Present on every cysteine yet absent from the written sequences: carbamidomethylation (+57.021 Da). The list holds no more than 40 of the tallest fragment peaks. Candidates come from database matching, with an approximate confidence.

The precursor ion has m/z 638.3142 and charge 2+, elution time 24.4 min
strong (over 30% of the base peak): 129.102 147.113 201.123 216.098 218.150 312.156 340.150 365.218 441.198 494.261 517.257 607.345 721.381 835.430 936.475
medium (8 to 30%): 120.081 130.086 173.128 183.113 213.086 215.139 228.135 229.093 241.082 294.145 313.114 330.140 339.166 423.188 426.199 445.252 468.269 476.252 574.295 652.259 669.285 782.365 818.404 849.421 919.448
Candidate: [-17.0265]-QEVTNNLEFAK
Confidence: 99%
Could also be: nothing close
Modifications: cyclisation to pyroglutamate on the N-terminus
Formula: C56H86N14O20
Precursor mass error: -0.3 ppm
Intensity explained: 81%
Backbone bonds with an ion: 9 of 10
Source protein: Caprin-1 (CAPRIN1, Q14444)
Species: Homo sapiens
Annotation: imm(F) (120.081) | y_1-H2O (129.102) | y_1-NH3 (130.086) | y_1 (147.113) | y_2-NH3 (201.123) | a_2 (213.086) | TN internal (216.098) | y_2 (218.150) | NL internal (228.135) | NN internal (229.093) | b_2 (241.082) | a_3 (312.156) | TNN internal (330.140) | b_3 (340.150) | y_3 (365.218) | b_4-H2O (423.188) | b_4 (441.198) | y_4-H2O (476.252) | y_4 (494.261) | y_5 (607.345) | b_6-NH3 (652.259) | b_6 (669.285) | y_6 (721.381) | b_7 (782.365) | y_7-NH3 (818.404) | y_7 (835.430) | y_8-NH3 (919.448) | y_8 (936.475)

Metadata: Biological source: Homo sapiens. Conditions of this sample: run type: fraction series; strain: Hep3B; material: cells; health: hepatocellular carcinoma; method: Q Exactive, data-dependent LC-MS/MS; fraction: fraction 23. Fragmentation technique: HCD.